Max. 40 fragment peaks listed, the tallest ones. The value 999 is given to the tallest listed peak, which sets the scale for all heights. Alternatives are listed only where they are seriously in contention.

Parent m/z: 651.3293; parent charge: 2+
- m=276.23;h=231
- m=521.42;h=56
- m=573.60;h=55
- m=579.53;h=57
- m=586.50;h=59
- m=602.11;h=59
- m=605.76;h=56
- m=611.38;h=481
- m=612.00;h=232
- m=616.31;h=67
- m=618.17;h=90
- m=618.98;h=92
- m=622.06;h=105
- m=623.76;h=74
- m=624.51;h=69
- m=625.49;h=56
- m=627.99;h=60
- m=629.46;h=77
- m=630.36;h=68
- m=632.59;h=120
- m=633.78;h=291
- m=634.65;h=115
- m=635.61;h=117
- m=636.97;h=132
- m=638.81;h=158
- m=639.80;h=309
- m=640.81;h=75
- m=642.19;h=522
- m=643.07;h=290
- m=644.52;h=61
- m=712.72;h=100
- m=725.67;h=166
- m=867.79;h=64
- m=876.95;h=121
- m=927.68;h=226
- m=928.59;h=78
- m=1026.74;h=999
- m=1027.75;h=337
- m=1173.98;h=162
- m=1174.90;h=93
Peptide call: KFVSQSAYDTR 0.99
Elemental formula: C57H88N16O19 | Monoisotopic mass: 1300.6412 Da | Mass error: +2.2 ppm | Matched intensity: 43% | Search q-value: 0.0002 | Neutral mass: 1300.644 Da
Fragment annotation:
276.23 → y2 or b2
573.60 → b5-NH3
642.19 → parent-H2O++
712.72 → y6
927.68 → y8
928.59 → y8 isotope
1026.74 → y9
1027.75 → y9 isotope
1173.98 → y10
1174.90 → y10 isotope

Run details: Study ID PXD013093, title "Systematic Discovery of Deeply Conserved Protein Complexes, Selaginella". The sample material stems from Selaginella moellendorffii. Protease used: trypsin. The instrument in this experiment was Orbitrap Fusion Lumos. Fragment masses are of low resolution, good to about 0.5 m/z.